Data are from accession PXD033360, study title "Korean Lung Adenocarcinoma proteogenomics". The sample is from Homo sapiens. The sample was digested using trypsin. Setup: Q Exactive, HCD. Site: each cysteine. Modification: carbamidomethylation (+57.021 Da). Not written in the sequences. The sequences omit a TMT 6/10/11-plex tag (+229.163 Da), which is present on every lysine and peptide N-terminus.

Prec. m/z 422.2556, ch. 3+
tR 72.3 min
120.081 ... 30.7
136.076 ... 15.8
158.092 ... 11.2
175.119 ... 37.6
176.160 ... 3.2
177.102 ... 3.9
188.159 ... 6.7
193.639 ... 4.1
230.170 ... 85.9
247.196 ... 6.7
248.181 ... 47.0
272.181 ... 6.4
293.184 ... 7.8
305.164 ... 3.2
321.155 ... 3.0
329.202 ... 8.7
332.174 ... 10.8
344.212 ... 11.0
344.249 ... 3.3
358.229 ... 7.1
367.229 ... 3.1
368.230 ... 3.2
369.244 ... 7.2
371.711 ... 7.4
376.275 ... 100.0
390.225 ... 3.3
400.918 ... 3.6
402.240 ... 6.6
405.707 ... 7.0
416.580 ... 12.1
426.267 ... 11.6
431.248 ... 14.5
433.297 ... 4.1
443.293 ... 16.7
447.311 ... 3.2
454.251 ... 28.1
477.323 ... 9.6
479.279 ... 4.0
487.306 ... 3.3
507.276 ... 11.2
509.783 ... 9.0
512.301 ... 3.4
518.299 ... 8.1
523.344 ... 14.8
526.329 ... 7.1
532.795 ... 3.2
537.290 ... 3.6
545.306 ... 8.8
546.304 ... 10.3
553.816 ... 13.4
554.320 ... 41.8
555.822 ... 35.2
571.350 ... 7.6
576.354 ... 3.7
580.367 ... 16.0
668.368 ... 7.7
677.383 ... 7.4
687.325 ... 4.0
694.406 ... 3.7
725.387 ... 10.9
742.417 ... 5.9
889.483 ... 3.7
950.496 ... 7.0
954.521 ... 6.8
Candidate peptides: {"RGQNGFK": "near certain"}
Modified residues: only the fixed ones
Precursor error: -0.3 ppm
Source protein: Bromodomain adjacent to zinc finger domain protein 1A (BAZ1A, Q9NRL2)
Organism: Homo sapiens
Measured neutral mass: 1263.745 Da
Stretches of unproven order: none
Explained peaks: 376.275 -> y1; 230.170 -> tag ion; 554.320 -> b3-NH3; 120.081 -> imm F; 443.293 -> b2; 580.367 -> y3; 523.344 -> y2; 416.580 -> prec-NH3^3; 426.267 -> b2-NH3; 725.387 -> b5-NH3; 668.368 -> b4-NH3; 571.350 -> b3; 677.383 -> y4-NH3; 371.711 -> b5^2; 742.417 -> b5; 193.639 -> b1^2; 889.483 -> b6; 694.406 -> y4